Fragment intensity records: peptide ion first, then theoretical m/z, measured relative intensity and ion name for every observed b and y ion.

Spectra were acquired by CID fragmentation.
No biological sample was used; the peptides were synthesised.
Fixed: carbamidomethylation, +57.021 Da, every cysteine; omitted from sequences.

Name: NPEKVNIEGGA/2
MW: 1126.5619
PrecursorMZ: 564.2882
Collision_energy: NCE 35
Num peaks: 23
204.098 10 y3
212.103 4 b2
284.658 1 b5^2
333.140 19 y4
341.146 6 b3
341.680 2 b6^2
394.219 1 y8^2
398.222 1 b7^2
446.225 15 y5
458.740 5 y9^2
462.743 16 b8^2
469.241 12 b4
491.254 20 b9^2
507.267 100 y10^2
519.764 45 b10^2
659.336 16 y7
682.352 11 b6
787.431 20 y8
795.436 36 b7
916.473 12 y9
924.479 27 b8
981.500 6 b9
1038.521 1 b10

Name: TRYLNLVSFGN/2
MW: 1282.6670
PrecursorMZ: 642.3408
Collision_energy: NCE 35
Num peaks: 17
190.082 5 y2
258.156 2 b2
337.151 10 y3
424.183 45 y4
523.251 15 y5
534.303 9 b4
547.803 2 b9^2
576.314 12 b10^2
648.346 5 b5
750.378 5 y7
761.430 22 b6
860.499 100 b7
863.462 2 y8
947.531 21 b8
1026.526 3 y9
1094.599 19 b9
1151.621 9 b10

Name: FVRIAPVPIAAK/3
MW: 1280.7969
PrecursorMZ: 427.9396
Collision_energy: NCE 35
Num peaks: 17
201.639 2 y4^2
250.166 51 y5^2
289.187 3 y3
294.187 14 b5^2
342.713 41 b6^2
348.226 23 y7^2
392.247 100 b7^2
402.271 4 y4
403.245 2 b3
440.287 2 y9^2
499.324 89 y5
518.337 4 y10^2
587.366 11 b5
598.392 2 y6
684.419 2 b6
695.445 12 y7
783.488 19 b7

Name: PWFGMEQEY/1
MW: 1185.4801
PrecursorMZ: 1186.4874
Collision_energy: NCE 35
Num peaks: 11
431.208 7 b3
439.182 1 y3
488.229 8 b4
619.270 18 b5
699.265 3 y5
748.312 49 b6
756.287 4 y6
876.371 47 b7
903.355 36 y7
1005.413 100 b8
1089.435 7 y8

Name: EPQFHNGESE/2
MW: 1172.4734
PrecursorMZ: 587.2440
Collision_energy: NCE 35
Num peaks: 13
235.092 100 y2
364.135 5 y3
421.157 5 y4
474.196 22 y8^2
502.230 2 b4
513.717 10 b9^2
522.723 5 y9^2
535.199 12 y5
639.289 2 b5
672.258 32 y6
819.327 32 y7
939.396 7 b8
947.385 2 y8

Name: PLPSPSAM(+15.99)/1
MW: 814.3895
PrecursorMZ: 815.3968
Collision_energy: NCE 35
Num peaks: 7
395.229 2 b4
421.175 46 y4
508.207 2 y5
579.314 2 b6
605.260 100 y6
650.351 16 b7
718.344 4 y7

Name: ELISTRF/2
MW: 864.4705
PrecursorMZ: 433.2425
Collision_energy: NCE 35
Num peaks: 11
166.086 23 y1
243.134 13 b2
312.179 26 y5^2
322.187 36 y2
350.703 6 b6^2
356.218 9 b3
368.721 3 y6^2
423.235 32 y3
510.267 100 y4
623.351 22 y5
700.399 7 b6

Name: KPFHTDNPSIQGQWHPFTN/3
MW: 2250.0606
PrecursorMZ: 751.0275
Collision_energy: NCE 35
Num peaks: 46
226.155 3 b2
234.108 1 y2
363.682 2 b6^2
373.223 2 b3
381.177 2 y3
401.188 2 y6^2
420.704 3 b7^2
465.217 2 y7^2
469.230 3 b8^2
478.230 20 y4
493.728 4 y8^2
510.282 5 b4
512.746 24 b9^2
557.757 8 y9^2
569.288 53 b10^2
611.330 32 b5
614.299 10 y10^2
615.289 17 y5
633.317 100 b11^2
657.815 18 y11^2
661.828 15 b12^2
706.341 34 y12^2
725.857 27 b13^2
726.357 45 b6
763.363 2 y13^2
801.368 25 y6
818.897 34 b14^2
820.876 2 y14^2
840.400 14 b7
871.400 4 y15^2
887.426 50 b15^2
929.426 12 y7
935.953 4 b16^2
937.453 2 b8
939.930 20 y16^2
986.448 58 y8
1009.487 24 b17^2
1013.464 23 y17^2
1024.485 9 b9
1060.011 82 b18^2
1061.990 22 y18^2
1114.506 19 y9
1137.569 16 b10
1227.591 6 y10
1265.627 2 b11
1314.623 2 y11

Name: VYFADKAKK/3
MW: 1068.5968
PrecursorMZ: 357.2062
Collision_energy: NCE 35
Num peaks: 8
147.113 2 y1
237.674 3 y4^2
263.139 16 b2
330.706 4 y6^2
346.245 2 y3
404.240 100 y7^2
462.253 2 b8^2
485.771 67 y8^2

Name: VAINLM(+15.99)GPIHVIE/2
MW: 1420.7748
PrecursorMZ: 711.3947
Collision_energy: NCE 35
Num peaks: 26
261.145 5 y2
284.197 2 b3
360.213 2 y3
382.719 1 y7^2
398.240 5 b4
497.272 13 y4
511.324 9 b5
512.778 4 y9^2
531.792 14 b10^2
569.800 7 y10^2
581.326 100 b11^2
610.356 3 y5
626.342 26 y11^2
637.868 88 b12^2
658.359 22 b6
661.860 7 y12^2
764.430 38 y7
812.433 1 b8
911.466 29 y8
925.518 10 b9
1024.550 11 y9
1062.576 8 b10
1138.593 20 y10
1161.645 19 b11
1251.677 3 y11
1274.729 4 b12

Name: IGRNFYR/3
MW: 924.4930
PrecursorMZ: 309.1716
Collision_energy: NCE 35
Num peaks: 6
243.129 1 y3^2
294.666 3 b5^2
300.150 1 y4^2
338.182 4 y2
378.201 3 y5^2
406.712 100 y6^2

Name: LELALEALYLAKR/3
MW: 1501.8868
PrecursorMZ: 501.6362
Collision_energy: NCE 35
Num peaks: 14
175.119 1 y1
243.134 17 b2
244.171 3 y4^2
356.218 3 b3
417.763 2 y7^2
427.255 2 b4
482.285 5 y8^2
487.335 3 y4
538.827 13 y9^2
540.339 2 b5
574.345 17 y10^2
630.887 100 y11^2
650.398 1 y5
695.409 20 y12^2

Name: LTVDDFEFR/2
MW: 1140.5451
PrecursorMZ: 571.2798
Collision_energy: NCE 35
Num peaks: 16
175.119 1 y1
215.139 24 b2
322.187 14 y2
429.234 9 b4
451.230 11 y3
464.214 16 y7^2
514.738 6 y8^2
544.261 8 b5
598.298 14 y4
691.330 2 b6
713.325 19 y5
820.372 4 b7
828.352 56 y6
927.421 100 y7
967.441 1 b8
1028.468 9 y8